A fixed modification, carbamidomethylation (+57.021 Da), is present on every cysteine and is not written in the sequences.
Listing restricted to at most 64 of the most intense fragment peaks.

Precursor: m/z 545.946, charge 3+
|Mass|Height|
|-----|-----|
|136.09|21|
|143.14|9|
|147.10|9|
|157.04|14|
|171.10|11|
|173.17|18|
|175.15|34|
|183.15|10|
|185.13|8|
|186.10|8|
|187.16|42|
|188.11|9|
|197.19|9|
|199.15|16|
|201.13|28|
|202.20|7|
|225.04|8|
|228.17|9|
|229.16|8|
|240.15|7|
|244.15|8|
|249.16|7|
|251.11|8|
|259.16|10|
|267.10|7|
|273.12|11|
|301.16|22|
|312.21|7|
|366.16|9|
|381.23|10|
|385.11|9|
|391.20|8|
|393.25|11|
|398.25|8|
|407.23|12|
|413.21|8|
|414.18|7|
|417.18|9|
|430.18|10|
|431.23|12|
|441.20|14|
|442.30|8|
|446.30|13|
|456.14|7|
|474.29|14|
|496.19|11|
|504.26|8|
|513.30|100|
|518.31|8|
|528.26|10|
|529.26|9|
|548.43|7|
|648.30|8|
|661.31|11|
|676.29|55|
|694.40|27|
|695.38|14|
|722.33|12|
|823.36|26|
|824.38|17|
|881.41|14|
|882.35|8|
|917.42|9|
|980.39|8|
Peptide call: RAGLDYHEFTAVTR [0.99]
Modifications: none
Molecular formula: C72H110N22O22
Monoisotopic mass: 1634.8165 Da
Cleavages seen: 8 of 13
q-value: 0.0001
From protein: tRNA (cytidine(34)-2'-O)-methyltransferase (trmL, P0AGJ7)
Organism: Escherichia coli
Order not shown by the fragments: R1-A2, Y6-H7, F9-T10, A11-T13
What each peak is: 175.15 -> y1 +R; 446.30 -> y4 +AVT; 694.40 -> y6 +FT; 823.36 -> y7 +E; 228.17 -> b2 +RA; 143.14 -> b3²⁺ +G; 398.25 -> b4 +L; 513.30 -> b5 +D; 407.23 -> b7²⁺ +YH; 259.16 -> y2-NH3; 267.10 -> b3-H2O; 381.23 -> b4-NH3; 722.33 -> b13-H2O²⁺; 676.29 -> b6 or y11²⁺; 136.09 -> immonium Y; 695.38 -> y6 M+1; 824.38 -> y7 M+1

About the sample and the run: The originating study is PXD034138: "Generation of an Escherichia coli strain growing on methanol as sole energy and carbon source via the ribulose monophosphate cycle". The specimen is from Escherichia coli. The study compares the proteome of an ancestral methanol-dependent Escherichia coli strain (BW25113 ΔfrmA ΔtpiA expressing mdh, hps and phi) grown on methanol plus pyruvate with that of an evolved synthetic methylotroph grown on methanol alone. Five biological replicate cultures per strain were harvested at mid-exponential phase and analysed by label-free proteomics. Conditions of this sample: material: cells. Digestion: trypsin. Instrument = Orbitrap Fusion Lumos. Low-resolution MS/MS; allow 0.5 m/z on fragment masses.